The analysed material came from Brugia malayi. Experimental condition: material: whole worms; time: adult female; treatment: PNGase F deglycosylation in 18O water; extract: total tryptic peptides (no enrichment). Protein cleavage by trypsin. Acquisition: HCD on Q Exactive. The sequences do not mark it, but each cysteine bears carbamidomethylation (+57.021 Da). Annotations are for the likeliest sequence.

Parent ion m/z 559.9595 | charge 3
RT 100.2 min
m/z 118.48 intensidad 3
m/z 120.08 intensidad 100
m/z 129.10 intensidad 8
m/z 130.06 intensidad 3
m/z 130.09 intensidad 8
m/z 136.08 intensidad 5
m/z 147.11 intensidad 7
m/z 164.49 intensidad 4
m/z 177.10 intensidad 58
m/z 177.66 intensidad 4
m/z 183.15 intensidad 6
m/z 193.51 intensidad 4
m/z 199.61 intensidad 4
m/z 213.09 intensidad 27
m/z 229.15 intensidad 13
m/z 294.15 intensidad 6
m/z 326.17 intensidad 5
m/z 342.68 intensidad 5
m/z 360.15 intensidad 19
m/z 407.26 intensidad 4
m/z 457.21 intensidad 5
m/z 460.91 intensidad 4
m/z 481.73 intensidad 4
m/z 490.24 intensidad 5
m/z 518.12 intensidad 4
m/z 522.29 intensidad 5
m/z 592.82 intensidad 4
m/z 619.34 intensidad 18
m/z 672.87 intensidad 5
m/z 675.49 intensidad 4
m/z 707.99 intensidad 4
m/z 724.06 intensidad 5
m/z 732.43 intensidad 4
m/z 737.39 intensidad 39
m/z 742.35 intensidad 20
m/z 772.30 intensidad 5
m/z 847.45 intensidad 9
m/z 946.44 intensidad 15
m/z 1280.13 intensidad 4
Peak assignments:
120.08 → Imm-F
129.10 → y1-H2O
130.09 → y1-NH3
147.11 → y1
177.10 → a2
213.09 → PD internal
294.15 → b5^2
326.17 → DLP internal
342.68 → b6^2
360.15 → PFD internal
407.26 → y3
457.21 → PPFD internal
490.24 → b4
522.29 → y4
619.34 → y5
672.87 → y11^2
732.43 → y6
737.39 → y12^2
847.45 → y7
946.44 → b8
Putative IDs:
1. GFERPPFDLPDFIK [0.99]
Calculated mass: 1676.8562 Da
Precursor error: +0.3 ppm
Explained intensity: 77%
Cleavages seen: 11 of 13
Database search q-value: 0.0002
Precursor neutral mass: 1676.857 Da
Order not shown by the fragments: G1-F2, F12-I13